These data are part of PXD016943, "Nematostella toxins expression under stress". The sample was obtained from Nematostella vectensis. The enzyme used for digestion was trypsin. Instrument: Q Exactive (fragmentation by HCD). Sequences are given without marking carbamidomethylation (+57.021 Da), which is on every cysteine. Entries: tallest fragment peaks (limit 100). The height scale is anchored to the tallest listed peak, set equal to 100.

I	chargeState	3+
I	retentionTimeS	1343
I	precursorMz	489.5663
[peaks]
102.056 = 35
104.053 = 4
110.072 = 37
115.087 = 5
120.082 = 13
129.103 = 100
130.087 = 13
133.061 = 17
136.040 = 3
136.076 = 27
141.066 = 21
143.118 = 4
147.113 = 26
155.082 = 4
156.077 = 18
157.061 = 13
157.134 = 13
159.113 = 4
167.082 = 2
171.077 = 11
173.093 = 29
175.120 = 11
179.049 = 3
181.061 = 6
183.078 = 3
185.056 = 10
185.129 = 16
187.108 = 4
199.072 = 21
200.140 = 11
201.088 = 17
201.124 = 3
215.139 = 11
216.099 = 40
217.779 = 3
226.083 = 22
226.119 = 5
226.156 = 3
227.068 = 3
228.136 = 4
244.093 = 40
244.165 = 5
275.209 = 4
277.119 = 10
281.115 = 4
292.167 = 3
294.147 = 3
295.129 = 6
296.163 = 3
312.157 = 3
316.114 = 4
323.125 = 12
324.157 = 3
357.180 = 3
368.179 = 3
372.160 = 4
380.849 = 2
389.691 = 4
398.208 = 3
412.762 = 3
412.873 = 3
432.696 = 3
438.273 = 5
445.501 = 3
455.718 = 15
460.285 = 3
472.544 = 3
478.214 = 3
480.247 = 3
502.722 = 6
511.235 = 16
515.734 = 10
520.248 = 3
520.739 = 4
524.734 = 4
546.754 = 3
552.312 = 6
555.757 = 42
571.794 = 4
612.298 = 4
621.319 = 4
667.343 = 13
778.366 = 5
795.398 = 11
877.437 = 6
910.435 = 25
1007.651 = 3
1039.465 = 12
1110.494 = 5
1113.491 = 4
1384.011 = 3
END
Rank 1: NEIAEDQDNYKK
Match confidence: 99%
Could also be: none found
Elemental formula: C61H95N17O25 | Backbone bonds with an ion: 10 of 11 | Termini: one end was not made by the enzyme
Explained peaks: 102.056 -> immonium E, 129.103 -> y1-H2O, 130.087 -> y1-NH3, 136.076 -> immonium Y, 147.113 -> y1, 216.099 -> a2, 226.083 -> b2-H2O, 227.068 -> b2-NH3, 244.093 -> b2, 275.209 -> y2, 316.114 -> AED internal, 357.180 -> b3, 389.691 -> y6-NH3++, 398.208 -> y6++, 438.273 -> y3, 455.718 -> y7++, 511.235 -> y8-H2O++, 520.248 -> y8++, 546.754 -> y9-H2O++, 552.312 -> y4, 555.757 -> y9++, 612.298 -> y10++, 667.343 -> y5, 778.366 -> y6-NH3, 795.398 -> y6, 910.435 -> y7, 1039.465 -> y8, 1110.494 -> y9